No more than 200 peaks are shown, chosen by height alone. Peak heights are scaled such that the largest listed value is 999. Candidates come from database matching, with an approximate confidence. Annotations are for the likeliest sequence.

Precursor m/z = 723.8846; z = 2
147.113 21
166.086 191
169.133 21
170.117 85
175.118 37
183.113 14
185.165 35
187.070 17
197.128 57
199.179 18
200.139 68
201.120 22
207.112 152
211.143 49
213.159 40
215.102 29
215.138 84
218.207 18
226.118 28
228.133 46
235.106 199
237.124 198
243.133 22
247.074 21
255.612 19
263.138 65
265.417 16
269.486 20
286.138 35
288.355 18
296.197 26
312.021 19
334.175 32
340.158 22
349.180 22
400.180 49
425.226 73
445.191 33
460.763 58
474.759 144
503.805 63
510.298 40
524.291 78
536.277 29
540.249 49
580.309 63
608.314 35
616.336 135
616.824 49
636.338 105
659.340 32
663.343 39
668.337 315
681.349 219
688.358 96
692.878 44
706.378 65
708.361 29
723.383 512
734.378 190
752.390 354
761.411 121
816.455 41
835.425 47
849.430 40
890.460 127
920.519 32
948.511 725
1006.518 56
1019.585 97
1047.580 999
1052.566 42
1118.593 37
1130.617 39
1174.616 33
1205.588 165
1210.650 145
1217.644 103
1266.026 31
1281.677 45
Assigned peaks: y1 +F at 166.086 | y2 +A at 237.124 | b2 +VI at 213.159 | b5 +TEH at 580.309 | b6 +T at 681.349 | b7 +A at 752.390 | b8++ +P at 425.226 | b9 +V at 948.511 | b9++ at 474.759 | b10 +V at 1047.580 | b10++ at 524.291 | b11 +Y at 1210.650 | b12 +A at 1281.677 | b3-H2O at 296.197 | b6-H2O at 663.343 | b7-H2O at 734.378 | a2 at 185.165 | a9 at 920.519 | a10 at 1019.585 | internal PV-CO at 169.133 | internal PV at 197.128 | internal YA-CO at 207.112 | internal IT at 215.138 | internal YA at 235.106 | internal VY at 263.138 | internal VYA at 334.175
Rank 1: VITEHTAPVVYAF (near certain)
Modified residues: none | Elemental formula: C69H103N15O19 | Calculated monoisotopic mass: 1445.7555 Da | Explained intensity: 57% | Bonds covered: 9 of 12 | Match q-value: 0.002 | Observed mass: 1445.755 Da | Peptide ends: one end was not made by the enzyme

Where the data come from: Organism of origin: Arabidopsis thaliana. AP-MS: IgG magnetic bead purification of GSrhino baits, on-bead Trypsin/Lys-C digest. PL-MS: TurboID biotinylation, streptavidin enrichment under denaturing conditions, on-bead digest plus acid elution. Nano-LC on 50 cm µPAC C18 column, Q Exactive DDA top5, positive mode. Experimental condition: strain: PSB-D cell culture; material: cell suspension culture cells. Protein digestion was performed with trypsin. Acquisition instrument: Q Exactive.